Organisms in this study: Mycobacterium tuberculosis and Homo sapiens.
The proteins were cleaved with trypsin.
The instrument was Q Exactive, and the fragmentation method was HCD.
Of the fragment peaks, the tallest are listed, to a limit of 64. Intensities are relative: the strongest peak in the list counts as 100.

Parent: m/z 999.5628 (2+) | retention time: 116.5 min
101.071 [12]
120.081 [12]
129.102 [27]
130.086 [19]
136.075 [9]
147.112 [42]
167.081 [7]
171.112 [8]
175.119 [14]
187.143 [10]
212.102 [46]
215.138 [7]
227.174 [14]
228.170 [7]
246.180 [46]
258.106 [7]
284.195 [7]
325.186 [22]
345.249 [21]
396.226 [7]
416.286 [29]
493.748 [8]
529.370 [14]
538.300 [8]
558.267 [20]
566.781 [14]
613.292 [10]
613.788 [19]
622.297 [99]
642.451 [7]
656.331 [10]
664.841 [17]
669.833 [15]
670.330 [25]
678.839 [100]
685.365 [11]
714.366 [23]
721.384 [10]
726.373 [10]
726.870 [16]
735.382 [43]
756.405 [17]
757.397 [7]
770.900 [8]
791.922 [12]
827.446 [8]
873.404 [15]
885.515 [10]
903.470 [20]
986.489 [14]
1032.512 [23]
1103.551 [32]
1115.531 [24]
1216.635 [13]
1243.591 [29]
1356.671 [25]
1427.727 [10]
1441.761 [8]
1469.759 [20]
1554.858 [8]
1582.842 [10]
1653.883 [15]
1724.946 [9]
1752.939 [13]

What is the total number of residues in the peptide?
The peptide has 18 residues.

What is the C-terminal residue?
Lysine (K).

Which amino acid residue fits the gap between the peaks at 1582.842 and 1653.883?
Gap of 71.041 observed, consistent with residue mass 71.037 for alanine (A).

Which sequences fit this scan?
* IDRETSGNLEQLLLAVVK - very strong, 99%

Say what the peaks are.
- 101.071: imm Q
- 129.102: y1-H2O
- 130.086: y1-NH3
- 147.112: y1
- 171.112: internal AV
- 227.174: internal LL
- 228.170: y2-H2O
- 246.180: y2
- 258.106: internal EQ
- 284.195: internal LAV
- 345.249: y3
- 416.286: y4
- 493.748: b9^2
- 529.370: y5
- 558.267: b10^2
- 613.292: b11-H2O^2
- 613.788: b11-NH3^2
- 622.297: b11^2
- 642.451: y6
- 669.833: b12-H2O^2
- 670.330: b12-NH3^2
- 678.839: b12^2
- 726.373: b13-H2O^2
- 726.870: b13-NH3^2
- 735.382: b13^2
- 791.922: b14^2
- 827.446: b15^2
- 873.404: b8
- 885.515: y16^2
- 986.489: b9
- 1115.531: b10
- 1243.591: b11
- 1356.671: b12
- 1441.761: a13
- 1469.759: b13
- 1582.842: b14
- 1653.883: b15
- 1724.946: a16
- 1752.939: b16

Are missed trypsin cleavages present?
After R3; 1 in total.

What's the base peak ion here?
The signal at m/z 678.839 corresponds to b12^2, namely the first 12 residues (IDRETSGNLEQL), charge 2+.

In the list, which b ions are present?
b8, b9, b10, b11, b12, b13, b14, b15 and b16.

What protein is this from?
Annexin A5 (ANXA5, P08758, Homo sapiens), residues 225 to 242.